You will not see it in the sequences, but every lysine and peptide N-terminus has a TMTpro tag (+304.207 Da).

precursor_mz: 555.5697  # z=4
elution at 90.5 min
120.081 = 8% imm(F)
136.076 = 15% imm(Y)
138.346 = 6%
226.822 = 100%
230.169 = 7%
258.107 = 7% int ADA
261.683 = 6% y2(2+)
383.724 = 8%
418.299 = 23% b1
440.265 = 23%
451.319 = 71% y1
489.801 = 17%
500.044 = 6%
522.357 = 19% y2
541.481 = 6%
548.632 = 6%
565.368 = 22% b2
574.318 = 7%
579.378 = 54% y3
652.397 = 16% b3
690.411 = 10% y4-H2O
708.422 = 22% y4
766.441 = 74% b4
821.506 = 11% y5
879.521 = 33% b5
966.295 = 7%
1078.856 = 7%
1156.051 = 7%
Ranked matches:
#1 LFSNLVADAYLEGAK | confident
Calculated monoisotopic mass: 2218.2495 Da
Precursor mass error: +0.1 ppm
Explained intensity: 65%
Bond coverage: 10 of 14
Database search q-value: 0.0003
Source protein: Small ribosomal subunit protein uS2 (rpsB, Q6MGY6)
Measured neutral mass: 2218.250 Da

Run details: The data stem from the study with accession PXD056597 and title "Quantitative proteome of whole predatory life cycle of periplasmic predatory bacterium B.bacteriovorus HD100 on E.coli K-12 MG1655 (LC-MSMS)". This one is from Bdellovibrio bacteriovorus HD100. Enzyme used for proteolysis: trypsin. Instrument for these spectra: Orbitrap Fusion Lumos.